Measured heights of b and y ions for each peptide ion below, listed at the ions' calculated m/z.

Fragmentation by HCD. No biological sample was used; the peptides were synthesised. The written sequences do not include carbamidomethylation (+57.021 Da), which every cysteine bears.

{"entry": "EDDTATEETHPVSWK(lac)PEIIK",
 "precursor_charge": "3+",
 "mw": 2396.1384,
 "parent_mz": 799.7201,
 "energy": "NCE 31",
 "ms2": {"147.113": [43, "y1"], "245.077": [20, "b2"], "260.197": [18, "y2"], "360.104": [9, "b3"], "461.151": [14, "b4"], "536.805": [3, "y8++"], "599.376": [49, "y5"], "634.866": [7, "y10++"], "703.396": [14, "y11++"], "818.441": [14, "y13++"], "882.962": [23, "y14++"], "933.486": [93, "y15++"], "969.004": [66, "y16++"], "985.572": [10, "y7"], "1019.528": [23, "y17++"], "1072.604": [17, "y8"], "1077.042": [8, "y18++"], "1171.672": [7, "y9"], "1268.725": [100, "y10"], "1598.661": [2, "b14"]}}

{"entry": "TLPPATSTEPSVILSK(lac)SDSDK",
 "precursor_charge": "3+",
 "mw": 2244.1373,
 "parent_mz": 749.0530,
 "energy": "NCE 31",
 "ms2": {"147.113": [91, "y1"], "175.090": [10, "y3++"], "215.139": [48, "b2"], "262.140": [32, "y2"], "349.172": [30, "y3"], "464.199": [29, "y4"], "476.235": [20, "y8++"], "551.231": [44, "y5"], "751.347": [43, "y6"], "789.399": [19, "y14++"], "838.379": [100, "y7"], "898.452": [12, "b9"], "918.957": [2, "y17++"], "951.463": [89, "y8"], "967.484": [71, "y18++"], "1064.547": [42, "y9"], "1072.552": [4, "y20++"], "1082.536": [23, "b11"], "1163.615": [10, "y10"], "1181.605": [2, "b12"], "1250.647": [5, "y11"], "1294.689": [4, "b13"], "1347.700": [6, "y12"]}}

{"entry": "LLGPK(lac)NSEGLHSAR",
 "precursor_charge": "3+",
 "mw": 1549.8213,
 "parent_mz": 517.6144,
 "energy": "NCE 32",
 "ms2": {"175.119": [48, "y1"], "227.175": [61, "b2"], "235.627": [25, "y4++"], "246.156": [26, "y2"], "284.197": [11, "b3"], "291.186": [1, "b5++"], "292.169": [3, "y5++"], "320.680": [19, "y6++"], "333.188": [40, "y3"], "385.201": [3, "y7++"], "428.717": [17, "y8++"], "456.245": [1, "b8++"], "470.247": [43, "y4"], "485.739": [26, "y9++"], "581.366": [1, "b5"], "583.331": [5, "y5"], "585.797": [26, "y10++"], "634.323": [60, "y11++"], "640.353": [38, "y6"], "662.834": [100, "y12++"], "719.376": [6, "y13++"], "769.395": [14, "y7"], "782.441": [2, "b7"], "856.427": [32, "y8"], "970.470": [34, "y9"], "1170.586": [16, "y10"]}}

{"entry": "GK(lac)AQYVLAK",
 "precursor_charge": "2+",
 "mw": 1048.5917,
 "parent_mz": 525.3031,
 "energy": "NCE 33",
 "ms2": {"147.113": [15, "y1"], "218.150": [20, "y2"], "258.145": [46, "b2"], "329.182": [17, "b3"], "331.234": [28, "y3"], "430.302": [13, "y4"], "457.241": [2, "b4"], "496.792": [4, "y8++"], "593.366": [20, "y5"], "620.304": [2, "b5"], "719.372": [2, "b6"], "721.424": [21, "y6"], "792.461": [100, "y7"], "832.456": [2, "b7"]}}

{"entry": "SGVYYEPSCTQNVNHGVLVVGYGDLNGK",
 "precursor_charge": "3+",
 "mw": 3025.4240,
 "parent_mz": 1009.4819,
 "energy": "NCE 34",
 "ms2": {"145.061": [10, "b2"], "147.113": [13, "y1"], "204.134": [15, "y2"], "244.129": [100, "b3"], "318.177": [43, "y3"], "407.193": [30, "b4"], "431.261": [30, "y4"], "603.310": [18, "y6"], "823.394": [52, "y8"], "922.463": [37, "y9"], "1021.531": [31, "y10"], "1164.574": [30, "y22++"], "1290.705": [25, "y13"], "1310.627": [15, "y24++"]}}

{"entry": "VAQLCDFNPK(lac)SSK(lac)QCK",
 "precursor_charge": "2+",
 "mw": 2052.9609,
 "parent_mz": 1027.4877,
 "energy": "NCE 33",
 "ms2": {"147.113": [14, "y1"], "171.113": [25, "b2"], "299.171": [100, "b3"], "412.255": [23, "b4"]}}

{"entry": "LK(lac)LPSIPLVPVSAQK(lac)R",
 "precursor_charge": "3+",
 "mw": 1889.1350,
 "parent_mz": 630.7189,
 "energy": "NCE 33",
 "ms2": {"175.119": [4, "y1"], "314.207": [11, "b2"], "362.734": [1, "b6++"], "375.235": [1, "y2"], "380.719": [1, "y6++"], "411.260": [10, "b7++"], "427.292": [13, "b3"], "429.246": [21, "y7++"], "467.802": [1, "b8++"], "478.780": [2, "y8++"], "503.294": [3, "y3"], "524.344": [3, "b4"], "574.331": [6, "y4"], "611.376": [8, "b5"], "661.363": [38, "y5"], "724.460": [31, "b6"], "760.431": [12, "y6"], "821.513": [2, "b7"], "857.484": [100, "y7"], "934.597": [4, "b8"], "956.552": [5, "y8"], "1069.636": [1, "y9"], "1166.689": [2, "y10"]}}

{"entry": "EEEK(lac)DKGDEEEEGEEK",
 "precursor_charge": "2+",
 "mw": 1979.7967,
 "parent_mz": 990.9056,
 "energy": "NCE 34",
 "ms2": {"147.113": [32, "y1"], "259.092": [21, "b2"], "276.155": [43, "y2"], "462.219": [61, "y4"], "591.262": [37, "y5"], "697.284": [28, "y12++"], "978.390": [27, "y8"], "1093.417": [23, "y9"], "1150.438": [100, "y10"], "1278.533": [44, "y11"], "1393.560": [38, "y12"]}}

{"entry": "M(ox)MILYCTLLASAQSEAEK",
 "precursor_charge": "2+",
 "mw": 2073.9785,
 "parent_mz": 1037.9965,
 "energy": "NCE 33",
 "ms2": {"147.113": [8, "y1"], "276.155": [5, "y2"], "279.083": [100, "b2"], "347.193": [6, "y3"], "392.167": [70, "b3"], "505.251": [14, "b4"], "563.267": [21, "y5"], "691.326": [10, "y6"], "762.363": [16, "y7"], "849.395": [36, "y8"], "920.432": [34, "y9"], "1033.516": [26, "y10"], "1146.600": [15, "y11"], "1247.648": [17, "y12"]}}